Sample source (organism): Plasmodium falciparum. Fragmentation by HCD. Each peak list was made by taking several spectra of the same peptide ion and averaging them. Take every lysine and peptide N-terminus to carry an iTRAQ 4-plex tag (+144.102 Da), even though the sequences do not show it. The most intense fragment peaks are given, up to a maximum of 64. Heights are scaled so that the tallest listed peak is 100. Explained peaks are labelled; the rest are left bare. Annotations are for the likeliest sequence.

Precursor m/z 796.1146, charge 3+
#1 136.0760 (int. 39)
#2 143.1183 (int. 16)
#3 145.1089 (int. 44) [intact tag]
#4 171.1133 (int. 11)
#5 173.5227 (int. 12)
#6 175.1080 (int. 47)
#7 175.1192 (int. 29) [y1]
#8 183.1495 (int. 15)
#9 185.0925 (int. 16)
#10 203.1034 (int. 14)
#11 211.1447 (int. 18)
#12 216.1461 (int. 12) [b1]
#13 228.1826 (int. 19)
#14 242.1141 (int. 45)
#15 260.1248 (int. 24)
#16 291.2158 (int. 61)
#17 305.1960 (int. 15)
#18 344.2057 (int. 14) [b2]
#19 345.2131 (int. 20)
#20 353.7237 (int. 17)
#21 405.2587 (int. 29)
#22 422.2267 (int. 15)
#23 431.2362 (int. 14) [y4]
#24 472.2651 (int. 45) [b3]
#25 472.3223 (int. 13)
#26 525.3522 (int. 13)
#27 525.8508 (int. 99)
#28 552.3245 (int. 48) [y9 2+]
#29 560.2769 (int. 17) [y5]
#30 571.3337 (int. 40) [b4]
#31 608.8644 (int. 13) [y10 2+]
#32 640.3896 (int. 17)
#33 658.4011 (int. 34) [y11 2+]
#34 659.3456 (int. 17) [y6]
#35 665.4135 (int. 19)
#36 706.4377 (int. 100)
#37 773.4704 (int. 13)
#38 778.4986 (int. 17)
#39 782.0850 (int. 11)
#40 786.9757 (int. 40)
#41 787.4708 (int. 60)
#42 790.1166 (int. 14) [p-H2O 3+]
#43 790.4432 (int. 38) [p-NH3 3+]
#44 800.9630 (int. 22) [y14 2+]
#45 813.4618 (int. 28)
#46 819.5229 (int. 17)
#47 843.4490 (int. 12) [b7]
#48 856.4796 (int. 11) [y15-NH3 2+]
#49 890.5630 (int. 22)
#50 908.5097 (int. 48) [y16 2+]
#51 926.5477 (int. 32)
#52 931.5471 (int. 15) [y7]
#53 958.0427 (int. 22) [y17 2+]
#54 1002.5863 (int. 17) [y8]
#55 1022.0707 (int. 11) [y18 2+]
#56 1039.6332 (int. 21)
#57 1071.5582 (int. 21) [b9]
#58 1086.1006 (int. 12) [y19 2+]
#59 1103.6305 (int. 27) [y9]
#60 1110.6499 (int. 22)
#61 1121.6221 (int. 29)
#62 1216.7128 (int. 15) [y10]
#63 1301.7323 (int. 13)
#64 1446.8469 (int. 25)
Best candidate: AQQVSQGLDVLTAKVENAAR [very strong, 99%]
Modified residues: only the fixed ones; Theoretical neutral mass: 2385.3220 Da; Explained intensity: 37%; Order taken from the database: S5-Q6, L8-D9, N17-A19